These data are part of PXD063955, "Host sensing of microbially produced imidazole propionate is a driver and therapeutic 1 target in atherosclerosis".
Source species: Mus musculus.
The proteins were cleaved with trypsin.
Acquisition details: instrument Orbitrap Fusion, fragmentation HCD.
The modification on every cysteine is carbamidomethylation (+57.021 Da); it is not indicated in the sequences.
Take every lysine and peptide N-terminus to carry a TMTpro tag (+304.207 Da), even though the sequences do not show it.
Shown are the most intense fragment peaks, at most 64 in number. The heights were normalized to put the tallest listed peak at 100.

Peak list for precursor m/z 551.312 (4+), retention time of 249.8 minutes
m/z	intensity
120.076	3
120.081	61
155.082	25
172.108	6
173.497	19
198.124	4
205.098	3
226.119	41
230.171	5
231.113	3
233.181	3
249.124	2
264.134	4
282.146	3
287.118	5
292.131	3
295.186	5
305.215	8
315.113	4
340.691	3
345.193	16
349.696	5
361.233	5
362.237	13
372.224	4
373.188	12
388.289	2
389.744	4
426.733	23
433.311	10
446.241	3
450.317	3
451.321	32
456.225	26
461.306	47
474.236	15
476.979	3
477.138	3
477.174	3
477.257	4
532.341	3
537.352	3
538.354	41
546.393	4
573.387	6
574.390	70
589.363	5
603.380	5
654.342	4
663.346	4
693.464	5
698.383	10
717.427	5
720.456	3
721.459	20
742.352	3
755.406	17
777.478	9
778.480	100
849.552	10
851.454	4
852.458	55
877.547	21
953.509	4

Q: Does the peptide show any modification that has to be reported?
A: No.

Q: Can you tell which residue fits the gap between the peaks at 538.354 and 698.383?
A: Taking the difference yields 160.029, in agreement with cysteine (C) with carbamidomethylation, residue mass 160.031.

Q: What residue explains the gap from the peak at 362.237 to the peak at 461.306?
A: gap=99.069; residue=valine (V); residue mass=99.068

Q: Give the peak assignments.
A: b5 = 778.480, b3 = 574.390, Imm-F = 120.081, y5 = 852.458, b2 = 461.306, int. PGA = 226.119, y2 = 538.354, y1 = 451.321, int. PG = 155.082, y5++ = 426.733, b6 = 877.547, b4 = 721.459, y4 = 755.406, int. PGAFT = 474.236, b1 = 362.237, int. PGAF = 373.188, a6 = 849.552, a2 = 433.311, y3 = 698.383, intact tag = 305.215, y3++ = 349.696, a4 = 693.464, y6 = 953.509, y10++ = 663.346, int. PGC = 315.113, y6++ = 477.257, y10-H2O++ = 654.342, a3 = 546.393, y3-H2O++ = 340.691, int. FG = 205.098, int. FT-H2O = 231.113, int. FT = 249.124

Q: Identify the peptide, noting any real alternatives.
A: {"GVLFGVPGAFTPGCSK": 0.99}

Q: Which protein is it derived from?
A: Peroxiredoxin-5, mitochondrial (Prdx5, P99029), residues 83 to 98.

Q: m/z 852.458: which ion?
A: m/z 852.458 is assigned as y5, that is, the last 5 residues (PGCSK), charge 1+.